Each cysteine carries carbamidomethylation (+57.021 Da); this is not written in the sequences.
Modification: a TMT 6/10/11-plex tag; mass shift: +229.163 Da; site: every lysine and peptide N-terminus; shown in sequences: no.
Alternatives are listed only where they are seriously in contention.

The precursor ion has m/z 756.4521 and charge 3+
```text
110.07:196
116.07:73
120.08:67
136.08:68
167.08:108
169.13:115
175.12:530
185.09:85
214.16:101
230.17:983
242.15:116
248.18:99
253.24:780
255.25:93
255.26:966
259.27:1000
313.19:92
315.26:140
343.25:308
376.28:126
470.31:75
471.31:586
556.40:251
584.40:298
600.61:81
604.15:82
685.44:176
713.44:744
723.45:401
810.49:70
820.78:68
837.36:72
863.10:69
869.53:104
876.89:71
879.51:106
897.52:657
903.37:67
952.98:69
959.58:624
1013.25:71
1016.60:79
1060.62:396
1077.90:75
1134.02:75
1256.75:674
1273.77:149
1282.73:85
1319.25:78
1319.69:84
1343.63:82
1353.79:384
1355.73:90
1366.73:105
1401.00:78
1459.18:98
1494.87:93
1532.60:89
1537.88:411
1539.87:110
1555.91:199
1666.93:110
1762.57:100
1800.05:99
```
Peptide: LQIEPSPPVTPRPVGPVVR
ID confidence: 0.99
Formula: C101[13C]4H176N27[15N]O27
Theoretical neutral mass: 2266.3364 Da
Explained intensity: 59%
Bonds covered: 10 of 18
Protein match: LTD domain-containing protein (MGAL_10B025541, A0A8B6BUK4)
Protein positions: 718-736
Organism: Mytilus galloprovincialis
Precursor neutral mass: 2266.334 Da
Residues the ladder does not order: P8-R12, P13-G15, P16-V18
Fragment annotation: 167.08 is internal-PS-18, 175.12 is y1, 185.09 is internal-PS, 214.16 is internal-QI-28, 230.17 is intact tag, 242.15 is internal-QI, 315.26 is a1, 343.25 is b1, 470.31 is y4, 471.31 is b2, 556.40 is a3, 584.40 is b3, 685.44 is a4, 713.44 is b4, 723.45 is y7, 810.49 is b5, 869.53 is a6, 879.51 is b6-18, 897.52 is b6, 959.58 is y9-17, 1060.62 is y10-17, 1256.75 is y12-17, 1273.77 is y12, 1353.79 is y13-17, 1537.88 is y15-17, 1666.93 is y16-17

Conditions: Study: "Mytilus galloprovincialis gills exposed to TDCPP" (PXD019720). The sample material stems from Mytilus galloprovincialis. Sample details: run type: fraction series; material: gills; mixed conditions: control, solvent control (acetone) and TDCPP 10 µg/L at 7 and 28 days; extract: high pH reversed-phase peptide fraction; fraction: fraction 7. Peptides were generated by digestion with trypsin. Spectra from LTQ Orbitrap Elite.